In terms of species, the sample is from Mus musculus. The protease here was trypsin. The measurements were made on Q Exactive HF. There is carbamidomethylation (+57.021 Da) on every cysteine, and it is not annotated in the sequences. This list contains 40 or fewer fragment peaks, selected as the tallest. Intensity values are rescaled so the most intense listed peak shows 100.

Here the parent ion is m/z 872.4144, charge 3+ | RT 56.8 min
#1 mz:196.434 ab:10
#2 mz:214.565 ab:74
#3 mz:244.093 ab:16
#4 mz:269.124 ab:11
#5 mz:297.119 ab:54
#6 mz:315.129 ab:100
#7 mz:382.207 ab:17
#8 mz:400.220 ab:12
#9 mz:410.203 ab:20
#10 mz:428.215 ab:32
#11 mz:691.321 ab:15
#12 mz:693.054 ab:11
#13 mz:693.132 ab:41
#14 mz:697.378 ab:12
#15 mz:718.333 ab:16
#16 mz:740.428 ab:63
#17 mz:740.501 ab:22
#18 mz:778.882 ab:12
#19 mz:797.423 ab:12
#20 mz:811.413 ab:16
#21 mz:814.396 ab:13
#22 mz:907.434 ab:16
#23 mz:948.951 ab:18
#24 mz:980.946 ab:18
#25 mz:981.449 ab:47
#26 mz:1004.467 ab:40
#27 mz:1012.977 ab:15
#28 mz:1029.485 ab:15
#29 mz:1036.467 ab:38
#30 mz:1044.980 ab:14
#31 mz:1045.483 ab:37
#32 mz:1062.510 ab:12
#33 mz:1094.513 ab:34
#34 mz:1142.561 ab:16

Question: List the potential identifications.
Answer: ENALVQM[Oxidation]ADASQAQLAM[Oxidation]NHLSGQR (0.99)

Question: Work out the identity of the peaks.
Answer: b3 at 315.129, b3-H2O at 297.119, y19-NH3²⁺ at 1036.467, y20²⁺ at 1094.513, b4 at 428.215, b4-H2O at 410.203, y18²⁺ at 980.946, y18-CH4SO²⁺ at 948.951, y7 at 811.413, y17²⁺ at 907.434, b2 at 244.093, y10 at 1142.561, y19-CH4SO²⁺ at 1012.977, y9 at 1029.485, y19²⁺ at 1044.980, y15²⁺ at 814.396, a4 at 400.220, y6 at 697.378, y20-CH4SO²⁺ at 1062.510, y14²⁺ at 778.882

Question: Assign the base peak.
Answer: Peak m/z 315.129 -> b3: the first 3 residues (ENA), charge 1+.

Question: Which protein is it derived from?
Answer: Polypyrimidine tract-binding protein 3 (Ptbp3, Q8BHD7), residues 367 to 390.

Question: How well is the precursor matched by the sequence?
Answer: Calc. m/z 872.4149, error -0.5 ppm.